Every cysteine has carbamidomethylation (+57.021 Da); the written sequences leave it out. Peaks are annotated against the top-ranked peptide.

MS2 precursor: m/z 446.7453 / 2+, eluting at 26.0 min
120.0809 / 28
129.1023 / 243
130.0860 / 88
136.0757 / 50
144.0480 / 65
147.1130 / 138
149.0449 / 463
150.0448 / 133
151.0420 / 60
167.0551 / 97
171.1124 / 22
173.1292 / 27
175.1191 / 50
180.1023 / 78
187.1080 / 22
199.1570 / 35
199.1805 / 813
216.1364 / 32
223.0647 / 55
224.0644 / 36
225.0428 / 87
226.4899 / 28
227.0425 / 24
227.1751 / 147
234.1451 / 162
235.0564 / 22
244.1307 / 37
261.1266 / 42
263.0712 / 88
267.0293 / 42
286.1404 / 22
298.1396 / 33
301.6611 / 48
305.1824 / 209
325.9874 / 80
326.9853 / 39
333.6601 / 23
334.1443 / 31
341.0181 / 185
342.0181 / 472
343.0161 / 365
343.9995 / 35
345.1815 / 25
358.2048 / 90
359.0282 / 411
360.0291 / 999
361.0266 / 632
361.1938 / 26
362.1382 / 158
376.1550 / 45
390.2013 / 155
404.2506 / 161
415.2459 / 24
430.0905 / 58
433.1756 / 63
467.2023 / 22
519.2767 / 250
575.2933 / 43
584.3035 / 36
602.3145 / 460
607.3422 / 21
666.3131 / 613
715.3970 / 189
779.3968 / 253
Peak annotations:
y1 147.1130
y2 234.1451
y3 305.1824
y4 404.2506
y5 519.2767
y6 666.3131
y6²⁺ 333.6601
y7 779.3968
y7²⁺ 390.2013
b2 227.1751
y1-H2O 129.1023
y1-NH3 130.0860
y2-H2O 216.1364
y6-CH4SO 602.3145
y6-CH4SO²⁺ 301.6611
y7-CH4SO 715.3970
y7-CH4SO²⁺ 358.2048
a2 199.1805
int. DVA 286.1404
int. M(+15.99)DV 362.1382
int. LM(+15.99)D 376.1550
int. M(+15.99)DVA 433.1756
Best match: LLM(+15.99)DVASK
Match probability: 0.50
Alternatives: LIM(+15.99)DVASK 0.50
Neutral mass: 891.476 Da

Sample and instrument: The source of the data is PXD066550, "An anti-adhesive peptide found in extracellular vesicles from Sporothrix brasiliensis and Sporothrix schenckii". The biological material was derived from Sporothrix sp. EVs lyophilized, bead-lysed in 8 M urea, reduced (DTT), alkylated (iodoacetamide), trypsin-digested, stage-tip desalted; nanoLC C18 90-min gradient on Orbitrap Exploris 480, DDA with HCD. Enzyme used for proteolysis: trypsin. Spectra were recorded on Orbitrap Exploris 480 using HCD fragmentation.